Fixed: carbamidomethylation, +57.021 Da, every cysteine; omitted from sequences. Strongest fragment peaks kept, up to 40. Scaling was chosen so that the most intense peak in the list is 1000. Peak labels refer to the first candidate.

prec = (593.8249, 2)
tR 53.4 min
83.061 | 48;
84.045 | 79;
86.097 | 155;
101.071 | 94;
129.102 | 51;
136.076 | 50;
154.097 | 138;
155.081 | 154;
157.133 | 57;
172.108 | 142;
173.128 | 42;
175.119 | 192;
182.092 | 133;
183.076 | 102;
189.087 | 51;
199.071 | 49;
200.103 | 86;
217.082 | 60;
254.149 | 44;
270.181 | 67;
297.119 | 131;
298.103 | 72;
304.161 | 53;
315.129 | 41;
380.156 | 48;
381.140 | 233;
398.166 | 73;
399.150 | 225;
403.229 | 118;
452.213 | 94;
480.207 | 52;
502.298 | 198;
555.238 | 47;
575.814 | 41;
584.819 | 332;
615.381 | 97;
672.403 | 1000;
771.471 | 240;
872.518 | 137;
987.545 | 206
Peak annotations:
ion	m/z
imm(E-18)	84.045
imm(L/I)	86.097
a1	101.071
a2	172.108
y1	175.119
b2-18	182.092
b2-17	183.076
int DT-28	189.087
int DT-18	199.071
b2	200.103
int DT	217.082
int VGL	270.181
b3-18	297.119
b3-17	298.103
y2	304.161
b3	315.129
b4-18	398.166
b4-17	399.150
y3	403.229
y4	502.298
b6-17	555.238
precursor-18(2+)	584.819
y5	615.381
y6	672.403
y7	771.471
y8	872.518
y9	987.545
Possible sequences: {"QADTVGLVVER": "almost certain, 99%"}
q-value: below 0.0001; Protein match: 3-hydroxyanthranilate 3,4-dioxygenase (HAAO, A0A8C4GEC1); Protein positions: 99-109; Precursor neutral mass: 1185.635 Da

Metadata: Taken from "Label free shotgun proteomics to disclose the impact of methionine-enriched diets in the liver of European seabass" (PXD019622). This sample is of Dicentrarchus labrax origin. Sample conditions: material: liver; time: 85 days of feeding. Protein digestion was performed with trypsin. Data acquired on Q Exactive.